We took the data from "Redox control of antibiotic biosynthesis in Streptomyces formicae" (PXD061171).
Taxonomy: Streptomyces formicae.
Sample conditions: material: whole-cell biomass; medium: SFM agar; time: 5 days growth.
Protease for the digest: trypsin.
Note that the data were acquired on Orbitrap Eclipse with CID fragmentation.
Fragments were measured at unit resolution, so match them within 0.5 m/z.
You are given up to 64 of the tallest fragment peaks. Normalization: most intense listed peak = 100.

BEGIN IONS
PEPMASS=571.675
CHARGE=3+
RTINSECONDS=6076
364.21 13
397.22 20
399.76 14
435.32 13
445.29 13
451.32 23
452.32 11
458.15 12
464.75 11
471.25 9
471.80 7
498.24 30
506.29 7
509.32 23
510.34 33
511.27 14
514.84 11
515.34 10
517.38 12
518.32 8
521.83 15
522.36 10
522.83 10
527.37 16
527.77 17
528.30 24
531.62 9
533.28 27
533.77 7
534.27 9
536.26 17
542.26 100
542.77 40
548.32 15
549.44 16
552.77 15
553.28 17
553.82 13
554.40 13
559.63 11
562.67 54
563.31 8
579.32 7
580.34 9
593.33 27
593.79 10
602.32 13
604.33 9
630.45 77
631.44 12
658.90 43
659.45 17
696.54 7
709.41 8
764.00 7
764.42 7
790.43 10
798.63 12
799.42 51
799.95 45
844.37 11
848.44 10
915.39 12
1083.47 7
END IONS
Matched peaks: 799.42 is b14(2+); 658.90 is b11(2+); 510.34 is y5; 509.32 is b8(2+); 397.22 is y4; 552.77 is b9(2+); 511.27 is y5 M+1; 602.32 is b3 or b10(2+); 471.25 is b2-H2O; 764.00 is b13(2+); 696.54 is y7
Likeliest peptide: [TMTpro]-LALDATGASVLPLAP
Confidence: 90%
Protein match: Homoserine kinase (thrB, A0A291QFV4) | Location: 291-305 | Precursor neutral mass: 1712.003 Da | Residues the ladder does not order: L1-A8, P12-L13